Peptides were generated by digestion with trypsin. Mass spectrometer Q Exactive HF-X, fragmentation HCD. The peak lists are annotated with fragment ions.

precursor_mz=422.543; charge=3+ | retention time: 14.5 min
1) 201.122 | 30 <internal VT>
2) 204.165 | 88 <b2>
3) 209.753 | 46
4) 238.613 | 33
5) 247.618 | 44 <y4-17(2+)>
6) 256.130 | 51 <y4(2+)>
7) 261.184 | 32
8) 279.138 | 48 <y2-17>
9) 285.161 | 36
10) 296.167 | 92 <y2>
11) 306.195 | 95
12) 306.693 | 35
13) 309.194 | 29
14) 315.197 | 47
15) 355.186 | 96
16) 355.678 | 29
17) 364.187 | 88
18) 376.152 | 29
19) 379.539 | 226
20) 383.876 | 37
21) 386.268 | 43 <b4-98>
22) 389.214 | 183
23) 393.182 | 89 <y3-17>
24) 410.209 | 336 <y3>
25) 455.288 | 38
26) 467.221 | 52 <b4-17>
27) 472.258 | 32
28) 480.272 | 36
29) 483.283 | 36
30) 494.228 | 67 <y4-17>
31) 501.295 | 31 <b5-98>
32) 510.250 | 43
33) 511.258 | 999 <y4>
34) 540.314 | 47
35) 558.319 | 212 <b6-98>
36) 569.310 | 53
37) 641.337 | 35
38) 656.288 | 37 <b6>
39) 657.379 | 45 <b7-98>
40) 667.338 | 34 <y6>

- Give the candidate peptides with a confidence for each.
  AK[+4.0251]S[+79.9663]LDGVTNDR[+6.0201]
Certainty: very high
Competing matches: -

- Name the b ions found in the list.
  b2 and b6.

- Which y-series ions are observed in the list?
  y2, y3, y4 and y6.

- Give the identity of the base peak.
  That's y4 at m/z 511.258, in other words the last 4 residues (TNDR), charge 1+.

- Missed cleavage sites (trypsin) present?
  None.